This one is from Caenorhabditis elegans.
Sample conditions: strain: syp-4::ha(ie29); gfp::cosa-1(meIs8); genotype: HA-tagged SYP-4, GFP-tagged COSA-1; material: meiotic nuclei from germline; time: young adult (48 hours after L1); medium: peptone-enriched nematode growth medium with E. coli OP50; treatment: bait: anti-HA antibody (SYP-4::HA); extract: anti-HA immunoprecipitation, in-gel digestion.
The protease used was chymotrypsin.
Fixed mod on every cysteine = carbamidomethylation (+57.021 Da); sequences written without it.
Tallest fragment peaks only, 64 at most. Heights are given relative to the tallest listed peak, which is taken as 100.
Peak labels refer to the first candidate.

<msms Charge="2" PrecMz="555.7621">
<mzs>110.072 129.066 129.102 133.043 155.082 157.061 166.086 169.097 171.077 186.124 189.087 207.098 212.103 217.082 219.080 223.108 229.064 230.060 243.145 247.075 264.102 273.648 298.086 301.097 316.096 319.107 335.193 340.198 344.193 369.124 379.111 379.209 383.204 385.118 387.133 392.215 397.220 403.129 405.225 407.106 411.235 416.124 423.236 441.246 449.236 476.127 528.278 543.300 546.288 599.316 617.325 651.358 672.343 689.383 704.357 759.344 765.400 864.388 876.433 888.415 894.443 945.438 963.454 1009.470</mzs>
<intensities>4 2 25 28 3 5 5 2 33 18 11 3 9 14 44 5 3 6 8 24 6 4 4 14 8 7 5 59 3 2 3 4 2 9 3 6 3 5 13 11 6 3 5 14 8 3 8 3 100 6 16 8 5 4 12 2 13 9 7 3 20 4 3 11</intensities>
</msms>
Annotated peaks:
894.443 y8
217.082 b2
765.400 y7
189.087 a2
1009.470 y9
651.358 y6
876.433 y8-H2O
166.086 y1
223.108 y2
945.438 b9
888.415 b8
383.204 y7 2+
Top hit: TDENGRSKGF, probability 90%
Modifications: none | Formula: C45H71N15O18 | Calculated mass: 1109.5102 Da | Precursor mass error: -0.5 ppm | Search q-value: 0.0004 | Neutral mass: 1109.510 Da | Peptide ends: one end was not made by the enzyme